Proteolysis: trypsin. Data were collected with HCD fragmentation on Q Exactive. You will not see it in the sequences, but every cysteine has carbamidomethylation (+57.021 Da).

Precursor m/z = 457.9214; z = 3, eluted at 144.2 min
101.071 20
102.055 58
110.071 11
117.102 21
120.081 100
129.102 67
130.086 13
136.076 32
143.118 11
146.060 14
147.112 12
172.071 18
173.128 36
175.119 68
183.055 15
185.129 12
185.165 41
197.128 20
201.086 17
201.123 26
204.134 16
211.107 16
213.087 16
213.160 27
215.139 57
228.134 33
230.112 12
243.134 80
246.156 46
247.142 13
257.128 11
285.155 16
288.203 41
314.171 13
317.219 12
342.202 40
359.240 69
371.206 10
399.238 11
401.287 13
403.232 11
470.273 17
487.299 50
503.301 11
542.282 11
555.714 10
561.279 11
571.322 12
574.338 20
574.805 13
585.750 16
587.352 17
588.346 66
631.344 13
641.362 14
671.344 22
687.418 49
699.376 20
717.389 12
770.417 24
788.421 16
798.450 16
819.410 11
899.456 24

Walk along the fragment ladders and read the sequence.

The neutral mass of the precursor (m/z 457.9214, 3+) is 1370.742 Da.

The y-ion series, read from the C-terminus, with a start of 19.018 (water plus a proton):
y1 175.119: +156.101 = R
y2 246.156: +71.037 = A
y3 359.240: +113.084 = L/I
y4 487.299: +128.059 = Q
y5 588.346: +101.047 = T
y6 717.389: +129.043 = E
y7 788.421: +71.032 = A
Delta mass, final y ion to intact peptide (MH+): 583.33 = residues not identified by this step

b series (read from the N-terminus; start 1.007, a proton):
b2 243.134: +242.127 = possibly E + L/I, or K + N (order not shown)
b3 342.202: +99.068 = V

Across the two ladders, b 342.202 to the complement of y 788.421: 242.13 = possibly E + L/I, or K + N (order not shown)

Combined: [242.127 Da]V[242.13 Da]AETQLAR. These steps give only the mass of each gap. L stands for leucine or isoleucine, which have the same mass.

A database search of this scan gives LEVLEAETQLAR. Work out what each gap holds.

Gap 242.127 -> LE (242.127)
Gap 242.13 -> LE (242.127)
Its calculated mass is 1370.741 Da, and the precursor gives 1370.742.

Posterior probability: 0.99
Interpreted peaks: 101.07: Q immonium | 102.06: E immonium | 175.12: y1 | 215.14: a2 | 243.13: b2 | 246.16: y2 | 314.17: internal LEA | 342.20: b3 | 359.24: y3 | 470.27: y4-NH3 | 487.30: y4 | 571.32: y5-NH3 | 588.35: y5 | 699.38: y6-H2O | 717.39: y6 | 770.42: y7-H2O | 788.42: y7 | 899.46: y8-H2O